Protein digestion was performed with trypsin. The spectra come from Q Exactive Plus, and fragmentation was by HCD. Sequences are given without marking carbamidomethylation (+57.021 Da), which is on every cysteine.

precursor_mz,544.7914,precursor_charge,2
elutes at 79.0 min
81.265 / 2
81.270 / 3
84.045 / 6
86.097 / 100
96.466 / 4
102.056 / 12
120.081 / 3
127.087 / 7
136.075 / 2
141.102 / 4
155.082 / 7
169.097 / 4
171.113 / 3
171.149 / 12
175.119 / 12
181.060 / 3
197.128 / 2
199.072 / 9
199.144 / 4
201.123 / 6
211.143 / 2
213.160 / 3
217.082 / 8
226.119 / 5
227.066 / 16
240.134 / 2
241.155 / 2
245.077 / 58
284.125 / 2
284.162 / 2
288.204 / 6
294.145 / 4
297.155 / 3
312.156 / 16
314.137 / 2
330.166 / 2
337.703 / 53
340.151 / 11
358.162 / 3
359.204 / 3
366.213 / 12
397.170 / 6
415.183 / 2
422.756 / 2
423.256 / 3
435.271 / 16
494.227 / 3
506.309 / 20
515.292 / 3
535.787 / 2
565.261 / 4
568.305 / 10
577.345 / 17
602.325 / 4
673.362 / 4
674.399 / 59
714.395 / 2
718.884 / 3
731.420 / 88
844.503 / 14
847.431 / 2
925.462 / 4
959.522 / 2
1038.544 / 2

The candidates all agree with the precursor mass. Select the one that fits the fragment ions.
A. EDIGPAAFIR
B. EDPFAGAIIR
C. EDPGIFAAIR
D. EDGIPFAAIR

Candidate A.

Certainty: secure, 99%
Labelled peaks: 175.12 y(1) +R | 288.20 y(2) +I | 435.27 y(3) +F | 506.31 y(4) +A | 577.35 y(5) +A | 674.40 y(6) +P | 337.70 y(6)^2 | 731.42 y(7) +G | 366.21 y(7)^2 | 844.50 y(8) +I | 422.76 y(8)^2 | 245.08 b(2) +ED | 358.16 b(3) +I | 415.18 b(4) +G | 714.40 y(7)-NH3 | 227.07 b(2)-H2O | 340.15 b(3)-H2O | 397.17 b(4)-H2O | 494.23 b(5)-H2O | 565.26 b(6)-H2O | 102.06 a(1) | 217.08 a(2) | 330.17 a(3) | 535.79 precursor-H2O^2 | 127.09 int(GP-CO) | 141.10 int(PA-CO) | 155.08 int(GP) | 169.10 int(PA) | 171.11 int(IG) | 226.12 int(GPA) | 240.13 int(PAA) | 297.16 int(GPAA) | 84.05 immonium E-H2O | 86.10 immonium L/I | 120.08 immonium F